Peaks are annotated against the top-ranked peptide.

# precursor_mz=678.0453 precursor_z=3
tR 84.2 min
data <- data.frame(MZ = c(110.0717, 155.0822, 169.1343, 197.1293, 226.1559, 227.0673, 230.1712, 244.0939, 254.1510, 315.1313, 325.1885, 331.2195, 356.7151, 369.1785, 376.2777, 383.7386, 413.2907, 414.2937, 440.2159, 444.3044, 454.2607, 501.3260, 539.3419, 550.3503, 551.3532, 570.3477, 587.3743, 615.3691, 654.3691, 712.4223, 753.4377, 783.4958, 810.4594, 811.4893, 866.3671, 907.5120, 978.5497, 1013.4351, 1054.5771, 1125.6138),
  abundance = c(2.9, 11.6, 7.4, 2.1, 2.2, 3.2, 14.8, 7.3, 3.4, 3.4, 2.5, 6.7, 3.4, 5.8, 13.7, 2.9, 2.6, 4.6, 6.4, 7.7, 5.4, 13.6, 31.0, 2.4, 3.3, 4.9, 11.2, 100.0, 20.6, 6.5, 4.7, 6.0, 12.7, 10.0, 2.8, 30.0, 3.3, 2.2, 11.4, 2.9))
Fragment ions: 376.28 = y(1) +K[TMT6plex], 539.34 = y(2) +Y, 654.37 = y(3) +D, 753.44 = y(4) +V, 810.46 = y(5) +G, 907.51 = y(6) +P, 454.26 = y(6)^2, 978.55 = y(7) +A, 331.22 = b(1) +[TMT6plex]-T, 444.30 = b(2) +I, 501.33 = b(3) +G, 615.37 = b(4) +N, 712.42 = b(5) +P, 811.49 = b(6) +V, 1054.58 = b(8) +QD, 1125.61 = b(9) +A, 587.37 = a(4), 783.50 = a(6), 155.08 = int PG, 169.13 = int PV-28, 197.13 = int PV, 244.09 = int QD, 254.15 = int PGV, 315.13 = int QDA, 325.19 = int PVQ, 369.18 = int PGVD, 440.22 = int PVQD, 230.17 = intact tag
Proposed sequence: [TMT6plex]-TIGNPVQDAPGVDYK[TMT6plex]
Confidence in the match: confident
PTMs: a TMT 6/10/11-plex tag on the N-terminus and a TMT 6/10/11-plex tag on K15; Theoretical neutral mass: 2031.1043 Da; Precursor error: +4.8 ppm; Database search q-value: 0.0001; Protein match: ATP-dependent DNA helicase (Dhaf_1514, B8FP41); Residues: 693-707; Neutral mass: 2031.114 Da; Order taken from the database: Q7-D8

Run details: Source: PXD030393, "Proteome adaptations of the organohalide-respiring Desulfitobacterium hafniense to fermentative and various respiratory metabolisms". Sample organism: Desulfitobacterium hafniense DCB-2. Recorded for this sample: strain: DCB-2; material: cells; extract: OFF-Gel peptide fraction; fraction: 01. Proteolytic enzyme: trypsin. Fragmentation by HCD; spectra measured on Orbitrap Fusion Lumos.